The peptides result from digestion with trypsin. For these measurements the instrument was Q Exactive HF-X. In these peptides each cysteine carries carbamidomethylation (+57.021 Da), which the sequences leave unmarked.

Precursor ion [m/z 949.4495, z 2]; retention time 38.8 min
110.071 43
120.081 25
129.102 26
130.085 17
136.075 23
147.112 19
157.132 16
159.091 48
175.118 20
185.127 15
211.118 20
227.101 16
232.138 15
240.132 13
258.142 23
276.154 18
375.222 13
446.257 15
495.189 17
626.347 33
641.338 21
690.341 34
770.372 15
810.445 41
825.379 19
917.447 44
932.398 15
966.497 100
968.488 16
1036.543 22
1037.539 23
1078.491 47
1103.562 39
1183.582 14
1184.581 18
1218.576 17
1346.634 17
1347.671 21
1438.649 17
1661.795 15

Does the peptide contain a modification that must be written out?
Yep: oxidation on M3.

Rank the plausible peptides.
ALM(ox)QGYDHPVEFYVGR [0.99]

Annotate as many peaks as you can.
imm. H = 110.071, imm. F = 120.081, imm. Y = 136.075, a2+ = 157.132, y1+ = 175.118, b2+ = 185.127, y2+ = 232.138, y5+ = 641.338, y6+ = 770.372, b14-NH3++ = 825.379, p-CH4SO++ = 917.447, b8+ = 932.398, y8+ = 966.497, y9+ = 1103.562, y10+ = 1218.576, y12+ = 1438.649

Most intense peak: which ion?
m/z 966.497 is y8+: the last 8 residues (PVEFYVGR), charge 1+.